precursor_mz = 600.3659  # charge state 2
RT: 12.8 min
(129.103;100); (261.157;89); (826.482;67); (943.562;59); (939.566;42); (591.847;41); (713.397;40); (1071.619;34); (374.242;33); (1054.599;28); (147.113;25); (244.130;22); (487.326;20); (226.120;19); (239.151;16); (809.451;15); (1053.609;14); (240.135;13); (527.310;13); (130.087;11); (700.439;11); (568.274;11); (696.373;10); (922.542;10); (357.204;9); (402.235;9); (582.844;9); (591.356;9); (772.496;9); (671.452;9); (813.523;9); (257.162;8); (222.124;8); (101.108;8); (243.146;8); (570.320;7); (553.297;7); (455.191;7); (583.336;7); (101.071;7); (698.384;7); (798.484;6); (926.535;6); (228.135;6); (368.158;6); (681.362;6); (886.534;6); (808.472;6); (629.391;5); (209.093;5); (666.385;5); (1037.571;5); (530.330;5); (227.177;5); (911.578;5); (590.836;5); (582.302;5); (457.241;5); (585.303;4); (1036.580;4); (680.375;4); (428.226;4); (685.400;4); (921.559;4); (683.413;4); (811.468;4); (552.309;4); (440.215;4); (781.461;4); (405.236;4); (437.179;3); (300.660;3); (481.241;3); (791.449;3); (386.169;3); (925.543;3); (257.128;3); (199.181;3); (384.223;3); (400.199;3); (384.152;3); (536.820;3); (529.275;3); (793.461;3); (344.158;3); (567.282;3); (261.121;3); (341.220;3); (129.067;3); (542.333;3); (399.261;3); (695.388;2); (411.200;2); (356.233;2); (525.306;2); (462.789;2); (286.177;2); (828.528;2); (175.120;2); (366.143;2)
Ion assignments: 147.113 y1 +K; 261.157 y2 +N; 374.242 y3 +I; 487.326 y4 +L; 671.452 y6 +AL; 772.496 y7 +T; 886.534 y8 +N; 943.562 y9 +G; 1071.619 y10 +Q; 257.162 b2 +KQ; 428.226 b4 +GN; 529.275 b5 +T; 300.660 b6^2+ +A; 713.397 b7 +L; 357.204 b7^2+; 826.482 b8 +L; 939.566 b9 +I; 1053.609 b10 +N; 527.310 b10^2+; 129.103 y1-18; 130.087 y1-17; 243.146 y2-18; 244.130 y2-17; 356.233 y3-18; 925.543 y9-18; 926.535 y9-17; 1054.599 y10-17; 239.151 b2-18; 240.135 b2-17; 411.200 b4-17; 582.302 b6-18; 695.388 b7-18; 696.373 b7-17; 808.472 b8-18; 809.451 b8-17; 405.236 b8-17^2+; 921.559 b9-18; 922.542 b9-17; 1036.580 b10-17; 101.108 a1; 685.400 a7; 798.484 a8; 591.356 prec-18^2+; 591.847 prec-17^2+; 199.181 LL-28 internal; 227.177 LL internal; 228.135 IN internal; 286.177 TAL internal; 341.220 LIN internal; 344.158 GNTA internal; 399.261 TALL internal; 101.071 imm(Q)
Call: KQGNTALLINK, secure, 99%
Modified residues: none
Chemical formula: C52H94N16O16
Monoisotopic mass: 1198.7034 Da
Precursor mass error: +11.6 ppm
Backbone bonds with an ion: 10 of 10
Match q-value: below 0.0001
Protein: Iron-sulfur flavoprotein-related (MMP0500, Q6LZX3)
Position in protein: 12-22
Species: Methanococcus maripaludis
Observed mass: 1198.717 Da
Residues whose order the peaks leave open: none

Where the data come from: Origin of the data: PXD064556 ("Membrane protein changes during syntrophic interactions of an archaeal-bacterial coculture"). The study's record names Nitratidesulfovibrio vulgaris str. Hildenborough and Methanococcus maripaludis S2. Sample details: material: whole cells; medium: CCMA medium, anaerobic, 37 °C; time: stationary phase. Proteins were subjected to digestion with trypsin. Precursors were fragmented using HCD; instrument: Orbitrap Exploris 480.